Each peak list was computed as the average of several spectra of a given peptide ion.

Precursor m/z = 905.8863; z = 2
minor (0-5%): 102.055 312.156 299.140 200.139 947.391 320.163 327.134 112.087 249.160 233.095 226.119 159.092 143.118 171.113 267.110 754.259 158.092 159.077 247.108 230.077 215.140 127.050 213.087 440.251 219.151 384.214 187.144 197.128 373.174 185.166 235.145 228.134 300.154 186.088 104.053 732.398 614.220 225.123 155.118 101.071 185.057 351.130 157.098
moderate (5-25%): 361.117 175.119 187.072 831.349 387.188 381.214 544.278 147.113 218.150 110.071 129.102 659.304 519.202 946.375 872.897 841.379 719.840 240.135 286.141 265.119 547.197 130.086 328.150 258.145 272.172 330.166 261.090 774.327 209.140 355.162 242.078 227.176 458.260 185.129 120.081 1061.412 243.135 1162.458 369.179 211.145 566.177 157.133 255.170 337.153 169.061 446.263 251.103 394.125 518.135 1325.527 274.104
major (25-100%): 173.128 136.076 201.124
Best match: SIEGVYTDN[Deamidated]GN[Deamidated]DYYAK
Probability correct: 99%
Calculated mass: 1809.7581 Da; Intensity explained: 59%; Cleavages seen: 14 of 15; Source protein: Flagellin (fliC, P04949); Protein positions: 220-235; Order not fixed by the main ion series: S1-I2
Peak labels: 147.113 y1 | 218.150 y2 | 381.214 y3 | 544.278 y4 | 659.304 y5 | 774.327 y6 | 831.349 y7 | 946.375 y8 | 1061.412 y9 | 1162.458 y10 | 1325.527 y11 | 201.124 b2 | 330.166 b3 | 387.188 b4 | 129.102 y1-18 | 130.086 y1-17 | 200.139 y2-18 | 312.156 b3-18 | 369.179 b4-18 | 173.128 a2 | 157.098 internal GV | 159.077 internal EG-28 | 169.061 internal EG-18 | 187.072 internal EG | 215.140 internal IE-28 | 225.123 internal IE-18 | 243.135 internal IE | 247.108 internal YT-18 | 265.119 internal YT | 286.141 internal EGV | 299.140 internal YY-28 | 300.154 internal IEG | 320.163 internal GVY | 327.134 internal YY | 394.125 internal N[Deamidated]DY | 102.055 imm E | 136.076 imm Y | 219.151 y2 13C | 947.391 y8 13C

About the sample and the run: Taxonomy: Escherichia coli. Fragmentation by HCD.